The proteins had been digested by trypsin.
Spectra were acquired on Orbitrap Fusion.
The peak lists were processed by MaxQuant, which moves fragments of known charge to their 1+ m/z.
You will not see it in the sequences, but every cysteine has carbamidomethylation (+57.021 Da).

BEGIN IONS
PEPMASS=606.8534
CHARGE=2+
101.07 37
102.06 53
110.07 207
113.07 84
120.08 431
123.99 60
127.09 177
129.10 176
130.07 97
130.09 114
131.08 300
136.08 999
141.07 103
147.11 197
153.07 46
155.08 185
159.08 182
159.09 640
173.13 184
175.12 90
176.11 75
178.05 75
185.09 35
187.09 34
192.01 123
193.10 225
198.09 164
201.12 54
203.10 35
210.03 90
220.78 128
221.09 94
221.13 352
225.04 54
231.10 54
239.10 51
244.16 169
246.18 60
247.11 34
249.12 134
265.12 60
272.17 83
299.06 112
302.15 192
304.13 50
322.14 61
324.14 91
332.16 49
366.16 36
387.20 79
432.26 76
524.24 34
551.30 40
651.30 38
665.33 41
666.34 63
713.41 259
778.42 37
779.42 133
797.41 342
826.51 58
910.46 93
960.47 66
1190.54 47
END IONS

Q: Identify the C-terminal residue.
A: Lysine, K.

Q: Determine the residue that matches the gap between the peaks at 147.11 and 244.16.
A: Difference 97.05, in line with proline (P) (residue mass 97.05).

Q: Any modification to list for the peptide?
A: No reportable modification.

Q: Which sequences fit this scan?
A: {"SLWLGTTPIPK": "98%"}

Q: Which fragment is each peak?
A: y1 at 147.11 | y2 at 244.16 | y7 at 713.41 | y8 at 826.51 | b2 at 201.12 | b3 at 387.20 | y1-H2O at 129.10 | y1-NH3 at 130.09 | a2 at 173.13 | imm. W at 159.09

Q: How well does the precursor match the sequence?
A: Calculated m/z 606.8530 implies an error of +0.7 ppm.

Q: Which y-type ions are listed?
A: y1, y2, y7 and y8.